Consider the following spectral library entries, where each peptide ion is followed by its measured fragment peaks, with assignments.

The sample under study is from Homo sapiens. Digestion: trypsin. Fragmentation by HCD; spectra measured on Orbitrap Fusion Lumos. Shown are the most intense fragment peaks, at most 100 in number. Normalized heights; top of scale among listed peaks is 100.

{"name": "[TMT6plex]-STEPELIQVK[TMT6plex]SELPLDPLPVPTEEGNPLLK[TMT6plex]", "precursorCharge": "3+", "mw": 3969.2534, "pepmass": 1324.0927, "mz_values": [165.265, 170.061, 170.816, 178.318, 178.338, 183.172, 204.088, 230.170, 252.616, 257.676, 301.207, 319.694, 326.175, 376.277, 482.181, 489.361, 519.295, 547.293, 611.253, 663.881, 699.496, 773.388, 792.475, 813.534, 835.993, 836.484, 870.563, 886.497, 891.503, 900.513, 904.189, 935.536, 943.055, 956.565, 957.052, 999.586, 1029.593, 1062.128, 1111.604, 1119.126, 1119.634, 1120.621, 1127.617, 1168.663, 1224.713, 1318.424, 1326.745, 1445.810, 1522.863, 1523.842, 1733.992, 1779.155], "intensity_values": [5, 4, 4, 43, 34, 5, 8, 22, 5, 5, 5, 5, 8, 17, 5, 10, 7, 25, 5, 13, 44, 8, 14, 7, 9, 6, 12, 19, 8, 47, 5, 6, 11, 6, 62, 10, 7, 10, 6, 8, 100, 7, 6, 8, 20, 7, 36, 5, 17, 8, 7, 6], "label": ["", "", "", "", "", "", "", "cleaved tag", "", "", "", "", "", "y1", "", "y2", "a3", "b3", "", "y10++", "y4", "b5", "b10++", "y5", "b11++", "", "y6", "", "b12-H2O++", "b12++", "", "", "", "", "b13++", "", "y17++", "b15++", "y8-NH3", "", "b16++", "", "b8", "", "b18++", "prec-NH3+++", "y10", "", "y12", "", "", ""]}
ID confidence: 99%

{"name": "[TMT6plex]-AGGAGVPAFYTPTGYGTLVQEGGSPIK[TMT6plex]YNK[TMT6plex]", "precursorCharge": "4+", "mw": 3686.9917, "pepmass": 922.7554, "mz_values": [110.204, 113.828, 120.080, 136.075, 139.045, 141.102, 147.113, 169.097, 171.112, 178.322, 178.341, 181.875, 185.163, 186.074, 194.903, 199.107, 202.087, 213.161, 230.169, 238.119, 254.149, 256.129, 274.944, 283.143, 285.064, 288.171, 311.456, 316.166, 321.689, 329.238, 370.219, 376.277, 391.196, 405.740, 419.191, 440.599, 442.320, 451.234, 486.285, 490.320, 531.270, 543.309, 559.255, 562.256, 610.891, 611.406, 614.381, 642.377, 644.370, 653.379, 654.399, 660.323, 672.328, 682.918, 711.428, 767.437, 775.950, 782.467, 810.466, 817.468, 831.471, 839.978, 889.512, 890.014, 929.538, 946.054, 957.533, 997.075, 1010.652, 1016.083, 1025.088, 1025.589, 1092.604, 1093.615, 1106.635, 1107.117, 1120.594, 1122.579, 1135.140, 1147.559, 1177.635, 1185.659, 1186.147, 1220.772, 1221.661, 1222.659, 1223.634, 1225.688, 1234.180, 1234.678, 1285.713, 1403.755, 1421.837, 1550.909, 1551.891], "intensity_values": [2, 2, 19, 22, 2, 4, 3, 11, 3, 27, 4, 2, 6, 3, 3, 4, 4, 3, 19, 5, 4, 4, 3, 3, 3, 5, 2, 14, 4, 4, 11, 7, 7, 5, 3, 3, 5, 4, 5, 5, 3, 32, 6, 4, 15, 3, 25, 100, 4, 4, 8, 3, 5, 9, 20, 4, 12, 4, 39, 4, 10, 25, 16, 26, 4, 8, 29, 7, 5, 3, 11, 21, 4, 4, 4, 5, 13, 4, 5, 3, 4, 5, 5, 9, 13, 13, 4, 6, 16, 37, 5, 8, 8, 4, 5], "label": ["", "", "imm. F", "imm. Y", "", "internal PA-CO", "", "internal PA", "internal TP-CO", "", "", "", "internal LV-CO", "", "", "internal TP", "", "internal LV", "cleaved tag", "internal PTG-H2O", "internal GVP", "internal PTG", "", "", "", "", "", "internal PAF", "", "", "", "y1", "", "", "internal PTGY", "", "", "", "b4", "y2", "", "b5", "", "", "y6++", "", "a6", "b6", "", "y3", "y7++", "", "", "y8++", "y9++", "y10-NH3++", "y10++", "a8", "b8", "", "y11-NH3++", "y11++", "y12++", "y12++ isotope", "a9", "y13++", "b9", "", "y4", "y15-H2O++", "y15++", "y15++ isotope", "a10", "a10 isotope", "y16++", "", "b10", "", "y17++", "", "", "y18++", "", "y6", "b11", "b11 isotope", "", "", "y19++", "y19++ isotope", "", "", "y9", "y10", ""]}
ID confidence: 99%

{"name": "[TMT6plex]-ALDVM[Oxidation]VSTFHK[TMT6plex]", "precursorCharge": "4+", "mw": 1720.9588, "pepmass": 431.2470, "mz_values": [110.071, 120.081, 136.076, 141.102, 143.082, 155.118, 156.077, 159.077, 159.092, 166.086, 169.097, 171.076, 175.119, 175.156, 178.318, 178.337, 183.113, 187.108, 189.087, 219.080, 219.116, 221.129, 229.168, 230.170, 234.169, 245.129, 247.075, 247.111, 247.197, 249.122, 252.134, 255.145, 256.670, 257.143, 257.171, 258.650, 270.145, 272.173, 273.213, 285.135, 291.694, 298.141, 301.208, 313.244, 317.203, 318.143, 318.206, 321.701, 330.706, 343.017, 344.203, 356.212, 359.253, 372.225, 375.274, 376.276, 377.223, 381.230, 382.747, 386.298, 391.754, 400.275, 403.255, 403.301, 406.735, 414.292, 415.247, 415.500, 415.741, 424.746, 440.262, 445.217, 449.266, 457.334, 465.275, 470.267, 473.215, 474.280, 479.274, 481.778, 489.361, 490.785, 499.790, 513.335, 515.798, 516.294, 528.318, 529.319, 547.799, 600.391, 615.363, 627.392, 628.387, 660.403, 711.422, 729.432, 761.452, 775.418, 812.458, 848.482], "intensity_values": [18, 13, 2, 3, 1, 4, 2, 2, 1, 4, 2, 6, 2, 1, 3, 3, 2, 2, 1, 3, 7, 3, 1, 31, 1, 1, 2, 3, 2, 1, 3, 2, 2, 1, 35, 1, 5, 1, 6, 3, 3, 1, 20, 1, 2, 1, 2, 1, 11, 2, 2, 2, 1, 2, 2, 48, 2, 5, 2, 3, 6, 1, 2, 2, 3, 18, 2, 2, 1, 16, 4, 2, 3, 4, 2, 2, 1, 9, 2, 2, 1, 4, 1, 35, 4, 12, 5, 100, 3, 3, 2, 1, 23, 10, 1, 2, 4, 2, 1, 7], "label": ["imm. H", "imm. F", "", "", "", "", "", "", "", "", "internal VS-H2O", "internal ST-H2O", "", "", "", "", "", "internal VS", "internal ST", "", "internal VM[Oxidation]-CO", "internal TF-CO", "", "cleaved tag", "", "", "", "internal VM[Oxidation]", "", "internal TF", "", "", "", "", "y2++", "", "", "", "a1", "internal FH", "", "", "b1", "", "", "", "", "", "y3++", "", "", "", "y1-NH3", "y4-H2O++", "", "y1", "", "y4++", "", "a2", "", "", "", "", "", "b2", "prec-CH4SO++++", "prec-CH4SO++++ isotope", "y5-H2O++", "y5++", "", "", "", "", "y6-H2O++", "", "internal STFH", "y6++", "", "", "", "", "", "y2", "y7-CH4SO++", "", "", "b3", "y7++", "a4", "", "", "b4", "y3", "b5-CH4SO", "", "y4", "b5", "", "y5"]}
ID confidence: 99%